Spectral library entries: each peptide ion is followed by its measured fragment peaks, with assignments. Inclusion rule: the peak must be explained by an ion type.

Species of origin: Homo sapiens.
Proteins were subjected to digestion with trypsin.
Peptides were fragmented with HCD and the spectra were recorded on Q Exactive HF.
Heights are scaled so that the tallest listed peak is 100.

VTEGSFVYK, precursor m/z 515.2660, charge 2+
72.081 (100.0) imm. V,
74.060 (9.0) imm. T,
84.045 (8.6) imm. E-H2O,
84.081 (11.3) imm. K-NH3,
102.055 (10.4) imm. E,
120.081 (11.3) imm. F,
129.102 (15.0) y1-H2O,
130.086 (6.3) y1-NH3,
136.075 (14.0) imm. Y,
147.112 (13.0) y1,
173.128 (40.0) a2,
183.112 (13.4) b2-H2O,
201.122 (22.1) b2,
203.102 (9.8) internal-TE-CO,
213.086 (4.0) internal-TE-H2O,
231.097 (6.1) internal-TE,
292.129 (3.9) internal-GSF,
310.175 (20.3) y2,
391.194 (3.6) internal-GSFV,
409.242 (5.5) y3,
700.362 (14.2) y6,
829.403 (9.7) y7
Confidence: very high

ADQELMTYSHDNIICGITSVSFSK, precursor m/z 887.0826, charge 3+
187.070 (17.4) b2,
234.144 (18.9) y2,
244.092 (10.9) internal-DQ,
258.107 (30.0) internal-QE,
315.129 (25.7) b3,
381.213 (26.8) y3,
444.169 (38.0) b4,
468.244 (67.3) y4,
539.255 (19.5) b5-H2O,
557.264 (22.1) b5,
654.347 (33.4) y6,
755.391 (63.4) y7,
925.502 (48.6) y9,
1028.505 (100.0) y10,
1051.988 (16.0) y19^2+,
1141.596 (63.1) y11,
1405.556 (33.0) b12,
1518.631 (21.3) b13,
1519.648 (24.2) b13 13C
Confidence: very high

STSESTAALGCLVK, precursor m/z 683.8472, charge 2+
129.102 (31.9) y1-H2O,
130.086 (20.3) y1-NH3,
143.081 (53.5) internal-AA,
147.112 (43.7) y1,
161.092 (68.0) a2,
171.076 (77.2) b2-H2O,
189.086 (100.0) b2,
199.071 (24.4) internal-SE-H2O,
217.081 (55.5) internal-SE,
246.180 (22.1) y2,
258.107 (66.7) b3-H2O,
286.102 (14.0) internal-SES-H2O,
304.112 (16.8) internal-SES,
359.263 (14.0) y3,
387.150 (29.5) b4-H2O,
462.273 (14.7) y4,
519.295 (62.0) y5,
632.377 (49.9) y6,
703.414 (73.7) y7,
774.452 (67.5) y8,
875.501 (52.1) y9,
962.530 (79.8) y10,
1091.569 (26.0) y11,
1178.609 (35.4) y12
Confidence: very high